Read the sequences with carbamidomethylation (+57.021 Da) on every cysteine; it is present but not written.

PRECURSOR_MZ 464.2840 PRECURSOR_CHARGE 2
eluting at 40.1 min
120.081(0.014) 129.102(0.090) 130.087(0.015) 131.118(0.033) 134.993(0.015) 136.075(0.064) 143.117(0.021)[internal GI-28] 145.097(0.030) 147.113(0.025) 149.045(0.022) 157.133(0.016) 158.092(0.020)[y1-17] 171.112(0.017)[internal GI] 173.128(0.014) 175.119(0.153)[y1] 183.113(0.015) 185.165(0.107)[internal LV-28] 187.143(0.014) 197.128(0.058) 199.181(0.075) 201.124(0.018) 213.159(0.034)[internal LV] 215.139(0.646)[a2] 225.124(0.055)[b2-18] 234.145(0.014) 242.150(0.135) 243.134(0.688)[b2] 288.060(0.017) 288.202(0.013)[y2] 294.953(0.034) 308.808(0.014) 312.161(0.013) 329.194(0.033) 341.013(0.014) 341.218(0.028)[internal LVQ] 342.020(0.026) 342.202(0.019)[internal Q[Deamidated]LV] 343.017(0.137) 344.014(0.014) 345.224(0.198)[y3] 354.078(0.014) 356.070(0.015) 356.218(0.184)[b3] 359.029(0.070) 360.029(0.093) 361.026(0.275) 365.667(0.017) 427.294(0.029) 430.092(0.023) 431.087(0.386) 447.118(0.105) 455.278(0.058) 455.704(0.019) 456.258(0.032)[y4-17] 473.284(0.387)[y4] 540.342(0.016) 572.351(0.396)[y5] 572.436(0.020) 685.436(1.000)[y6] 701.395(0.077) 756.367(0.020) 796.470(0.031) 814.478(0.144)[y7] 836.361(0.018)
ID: LQ[Deamidated]LVQGIR 0.99
Monoisotopic mass: 926.5549 Da
Share of listed intensity explained: 65%
Bond coverage: 7 of 7
Taxon: Homo sapiens
Residues whose order the peaks leave open: none

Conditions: The sample was taken from Homo sapiens. enzyme=trypsin. Precursors were fragmented using HCD.